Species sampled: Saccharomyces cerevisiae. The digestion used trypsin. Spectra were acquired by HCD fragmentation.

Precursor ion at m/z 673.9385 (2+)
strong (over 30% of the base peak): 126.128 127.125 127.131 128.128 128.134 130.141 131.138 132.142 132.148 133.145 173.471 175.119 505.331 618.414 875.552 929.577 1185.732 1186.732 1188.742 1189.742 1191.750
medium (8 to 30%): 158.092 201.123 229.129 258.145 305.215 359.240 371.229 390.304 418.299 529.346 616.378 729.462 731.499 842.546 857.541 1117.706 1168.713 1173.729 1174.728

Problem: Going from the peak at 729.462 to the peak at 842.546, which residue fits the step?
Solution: Observed difference: 113.084. Matching residue: leucine or isoleucine (L/I). Residue mass: 113.084.

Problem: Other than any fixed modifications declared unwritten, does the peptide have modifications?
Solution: Affirmative: an iTRAQ 8-plex tag on the N-terminus.

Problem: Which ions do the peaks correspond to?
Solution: 175.119 (y1 +R), 359.240 (y3 +IA), 529.346 (y5 +GI), 616.378 (y6 +S), 729.462 (y7 +I), 842.546 (y8 +L), 929.577 (y9 +S), 418.299 (b1 +[iTRAQ8plex]-L), 505.331 (b2 +S), 618.414 (b3 +L), 731.499 (b4 +I), 875.552 (b6 +SG), 158.092 (y1-NH3), 229.129 (y2-NH3), 857.541 (b6-H2O), 390.304 (a1), 258.145 (int. ISG), 371.229 (int. LISG), 305.215 (cleaved tag)

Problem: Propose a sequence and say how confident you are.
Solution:
1) [iTRAQ8plex]-LSLISGIIAR [almost certain]

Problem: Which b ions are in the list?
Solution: b1, b2, b3, b4 and b6.

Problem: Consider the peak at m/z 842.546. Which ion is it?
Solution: The ion y8 accounts for m/z 842.546: the last 8 residues (LISGIIAR), charge 1+.